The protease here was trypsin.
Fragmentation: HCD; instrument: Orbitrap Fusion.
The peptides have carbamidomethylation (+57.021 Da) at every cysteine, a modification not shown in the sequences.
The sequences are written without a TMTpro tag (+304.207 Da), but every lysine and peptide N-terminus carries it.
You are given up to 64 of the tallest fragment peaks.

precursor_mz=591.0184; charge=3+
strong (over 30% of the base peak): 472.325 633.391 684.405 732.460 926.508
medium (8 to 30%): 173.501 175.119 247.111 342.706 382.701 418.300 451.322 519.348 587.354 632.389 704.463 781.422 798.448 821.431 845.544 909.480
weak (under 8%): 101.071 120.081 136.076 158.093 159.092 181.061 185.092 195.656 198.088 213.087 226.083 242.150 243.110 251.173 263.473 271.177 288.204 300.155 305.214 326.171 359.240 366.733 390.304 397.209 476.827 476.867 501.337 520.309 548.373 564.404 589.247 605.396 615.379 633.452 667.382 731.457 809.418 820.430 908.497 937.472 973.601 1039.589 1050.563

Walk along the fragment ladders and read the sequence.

For the precursor at m/z 591.0184 in charge state 3+, the neutral mass is 1770.033 Da.

Stepping through the y ions from the C-terminus, beginning from water plus a proton (19.018):
y1 175.119: +156.101 = R
y2 288.204: +113.085 = L/I
y3 359.240: +71.036 = A
y4 472.325: +113.085 = L/I
y5 587.354: +115.029 = D
y6 684.405: +97.051 = P
y7 798.448: +114.043 = N
y8 926.508: +128.060 = Q
y9 1039.589: +113.081 = L/I
From the final y ion to the whole peptide (MH+): 731.45 = residues not identified by this step

The b ladder begins at 1.007 (a proton) and is read from the N-terminus:
b1 418.300: +417.293 = L/I with the terminal +304.21
b2 519.348: +101.048 = T
b3 633.391: +114.043 = N
b4 732.460: +99.069 = V
b5 845.544: +113.084 = L/I
b6 973.601: +128.057 = Q

It matches ITNVLQNPDLALR, which is 1770.032 Da by calculation. The steps do not tell L from I, so the letters chosen there are not shown by the ladders.

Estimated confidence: 0.99
Fragment matches: y1 +R (175.119) | y2 +L (288.204) | y3 +A (359.240) | y4 +L (472.325) | y5 +D (587.354) | y6 +P (684.405) | y6^2 (342.706) | y7 +N (798.448) | y8 +Q (926.508) | y9 +L (1039.589) | b1 +I (418.300) | b2 +T (519.348) | b3 +N (633.391) | b4 +V (732.460) | b5 +L (845.544) | b6 +Q (973.601) | y1-NH3 (158.093) | y2-NH3 (271.177) | y6-NH3 (667.382) | y7-NH3 (781.422) | y8-H2O (908.497) | y8-NH3 (909.480) | b2-H2O (501.337) | b3-H2O (615.379) | a1 (390.304) | a3 (605.396) | a4 (704.463) | internal-PD-CO (185.092) | internal-PD (213.087) | internal-LQ (242.150) | internal-QN (243.110) | internal-DLA (300.155) | internal-PDL (326.171) | internal-PDLA (397.209) | Q immonium (101.071) | intact tag (305.214)